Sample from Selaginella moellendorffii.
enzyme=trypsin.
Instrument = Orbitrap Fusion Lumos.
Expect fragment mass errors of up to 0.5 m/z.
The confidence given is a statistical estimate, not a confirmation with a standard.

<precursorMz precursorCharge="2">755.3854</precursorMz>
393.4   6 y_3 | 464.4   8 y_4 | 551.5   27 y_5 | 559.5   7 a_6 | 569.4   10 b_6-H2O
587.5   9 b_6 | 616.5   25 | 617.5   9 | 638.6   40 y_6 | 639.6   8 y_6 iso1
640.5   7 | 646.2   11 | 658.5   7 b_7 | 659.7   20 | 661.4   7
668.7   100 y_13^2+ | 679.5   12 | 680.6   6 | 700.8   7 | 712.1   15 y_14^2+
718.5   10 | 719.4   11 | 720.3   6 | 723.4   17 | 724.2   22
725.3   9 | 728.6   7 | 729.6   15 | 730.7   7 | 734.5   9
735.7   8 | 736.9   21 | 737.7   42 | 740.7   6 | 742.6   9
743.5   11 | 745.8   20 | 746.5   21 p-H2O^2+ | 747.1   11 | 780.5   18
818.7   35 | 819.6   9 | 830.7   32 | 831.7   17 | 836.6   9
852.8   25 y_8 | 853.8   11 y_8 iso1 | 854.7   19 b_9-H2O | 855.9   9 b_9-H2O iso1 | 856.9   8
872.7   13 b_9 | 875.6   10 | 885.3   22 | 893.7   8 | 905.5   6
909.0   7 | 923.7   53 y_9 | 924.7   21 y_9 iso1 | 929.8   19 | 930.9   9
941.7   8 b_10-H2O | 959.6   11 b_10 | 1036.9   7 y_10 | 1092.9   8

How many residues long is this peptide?
Residues: 15.

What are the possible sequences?
SSPDSIATLSSAFAR
Estimated probability: 0.90
Could also be: none in contention

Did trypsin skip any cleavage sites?
Zero missed sites.

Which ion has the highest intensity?
The peak at m/z 668.7 comes from y_13^2+, that is, the last 13 residues (PDSIATLSSAFAR), charge 2+.

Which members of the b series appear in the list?
b6, b7, b9 and b10.